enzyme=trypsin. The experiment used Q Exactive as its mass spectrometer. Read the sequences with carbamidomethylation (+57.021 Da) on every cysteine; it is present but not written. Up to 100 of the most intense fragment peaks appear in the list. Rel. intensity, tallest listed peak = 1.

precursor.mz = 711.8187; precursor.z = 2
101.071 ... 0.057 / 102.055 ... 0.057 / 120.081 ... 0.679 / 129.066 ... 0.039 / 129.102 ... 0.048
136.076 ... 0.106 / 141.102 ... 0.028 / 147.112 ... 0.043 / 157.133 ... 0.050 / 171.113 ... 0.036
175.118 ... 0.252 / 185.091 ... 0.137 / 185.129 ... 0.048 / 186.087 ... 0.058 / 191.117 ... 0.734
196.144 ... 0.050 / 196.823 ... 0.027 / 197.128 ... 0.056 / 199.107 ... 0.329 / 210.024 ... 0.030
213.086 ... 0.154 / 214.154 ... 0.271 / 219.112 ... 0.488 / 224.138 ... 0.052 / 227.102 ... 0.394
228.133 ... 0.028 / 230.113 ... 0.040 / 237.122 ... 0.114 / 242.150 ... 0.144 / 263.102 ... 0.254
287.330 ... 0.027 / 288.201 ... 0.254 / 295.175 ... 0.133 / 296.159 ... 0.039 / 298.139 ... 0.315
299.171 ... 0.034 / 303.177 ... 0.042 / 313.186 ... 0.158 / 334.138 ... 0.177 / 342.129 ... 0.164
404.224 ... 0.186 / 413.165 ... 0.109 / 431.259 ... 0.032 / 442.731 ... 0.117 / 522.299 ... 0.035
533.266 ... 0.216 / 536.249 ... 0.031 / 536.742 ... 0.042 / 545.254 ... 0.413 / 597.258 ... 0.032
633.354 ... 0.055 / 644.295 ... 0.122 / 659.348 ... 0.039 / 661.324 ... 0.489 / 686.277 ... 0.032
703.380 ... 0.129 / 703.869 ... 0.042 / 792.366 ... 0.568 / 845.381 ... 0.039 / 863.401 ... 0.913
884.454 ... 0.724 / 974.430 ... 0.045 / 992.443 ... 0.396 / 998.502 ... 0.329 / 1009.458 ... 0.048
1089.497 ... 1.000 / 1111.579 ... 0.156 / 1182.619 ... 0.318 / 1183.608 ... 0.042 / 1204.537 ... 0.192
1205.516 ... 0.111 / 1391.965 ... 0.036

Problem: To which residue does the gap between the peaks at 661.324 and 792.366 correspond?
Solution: Observed difference: 131.042. Matching residue: methionine (M). Residue mass: 131.040.

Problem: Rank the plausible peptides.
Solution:
1) AFDPEAMQETQR - 99%

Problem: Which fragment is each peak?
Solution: 175.118 [y1+], 303.177 [y2+], 404.224 [y3+], 533.266 [y4+], 661.324 [y5+], 792.366 [y6+], 863.401 [y7+], 992.443 [y8+], 1089.497 [y9+], 545.254 [y9++], 219.112 [b2+], 334.138 [b3+], 644.295 [y5-NH3+], 974.430 [y8-H2O+], 536.249 [y9-H2O++], 536.742 [y9-NH3++], 191.117 [a2+], 185.091 [DP-CO internal], 199.107 [PE-CO internal], 213.086 [DP internal], 227.102 [PE internal], 230.113 [TQ internal], 263.102 [FD internal], 298.139 [PEA internal], 342.129 [DPE internal], 413.165 [DPEA internal], 686.277 [PEAMQE internal], 101.071 [Imm-Q], 102.055 [Imm-E], 120.081 [Imm-F]

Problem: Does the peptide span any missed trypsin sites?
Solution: Count: 0.

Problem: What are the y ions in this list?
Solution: y1, y2, y3, y4, y5, y6, y7, y8 and y9.

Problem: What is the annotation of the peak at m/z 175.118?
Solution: m/z 175.118 is due to y1+, that is, the last residue (R), charge 1+.

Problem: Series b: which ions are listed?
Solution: b2 and b3.